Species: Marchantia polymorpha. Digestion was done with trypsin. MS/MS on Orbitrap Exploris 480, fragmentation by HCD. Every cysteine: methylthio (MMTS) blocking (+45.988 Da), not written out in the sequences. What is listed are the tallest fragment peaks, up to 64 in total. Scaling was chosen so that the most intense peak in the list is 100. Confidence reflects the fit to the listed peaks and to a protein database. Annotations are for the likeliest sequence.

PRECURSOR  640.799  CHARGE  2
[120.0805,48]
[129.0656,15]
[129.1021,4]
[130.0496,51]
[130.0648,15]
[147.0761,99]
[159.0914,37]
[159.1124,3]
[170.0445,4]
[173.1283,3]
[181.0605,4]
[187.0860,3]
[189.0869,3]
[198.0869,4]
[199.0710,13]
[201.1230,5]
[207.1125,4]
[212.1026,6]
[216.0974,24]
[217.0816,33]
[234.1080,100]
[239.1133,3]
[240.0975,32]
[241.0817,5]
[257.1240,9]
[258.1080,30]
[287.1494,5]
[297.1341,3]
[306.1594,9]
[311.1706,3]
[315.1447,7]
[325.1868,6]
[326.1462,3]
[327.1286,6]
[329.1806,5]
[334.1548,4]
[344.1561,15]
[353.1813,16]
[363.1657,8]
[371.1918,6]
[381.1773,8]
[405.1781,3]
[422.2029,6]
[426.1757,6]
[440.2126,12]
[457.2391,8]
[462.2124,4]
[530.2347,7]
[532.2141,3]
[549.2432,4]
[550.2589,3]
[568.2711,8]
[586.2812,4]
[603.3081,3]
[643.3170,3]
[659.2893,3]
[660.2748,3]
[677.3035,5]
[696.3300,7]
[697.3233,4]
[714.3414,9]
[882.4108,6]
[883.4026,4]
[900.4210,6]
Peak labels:
y1	147.0761
y2	234.1080
y3	381.1773
b2	258.1080
b3	371.1918
b5	586.2812
b6	714.3414
b7	900.4210
y1-H2O	129.0656
y1-NH3	130.0496
y2-H2O	216.0974
y2-NH3	217.0816
y3-H2O	363.1657
y4-H2O	549.2432
y5-H2O	677.3035
b2-H2O	240.0975
b2-NH3	241.0817
b3-H2O	353.1813
b4-H2O	440.2126
b5-H2O	568.2711
b6-H2O	696.3300
b7-H2O	882.4108
internal LS-CO	173.1283
internal LS	201.1230
internal QQ	257.1240
internal QW-CO	287.1494
internal WF-CO	306.1594
internal QLS-H2O	311.1706
internal QW	315.1447
internal SQQ-H2O	326.1462
internal QLS	329.1806
internal WF	334.1548
internal SQQ	344.1561
internal QLSQ	457.2391
internal QWF	462.2124
internal SQQW	530.2347
imm(F)	120.0805
imm(W)	159.0914
Candidate peptides: {"EQLSQQWFSQ": 0.99}
Molecular formula: C57H81N15O19 | Monoisotopic mass: 1279.5833 Da | Explained intensity: 84% | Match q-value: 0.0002 | Organism: Marchantia polymorpha | Precursor neutral mass: 1279.583 Da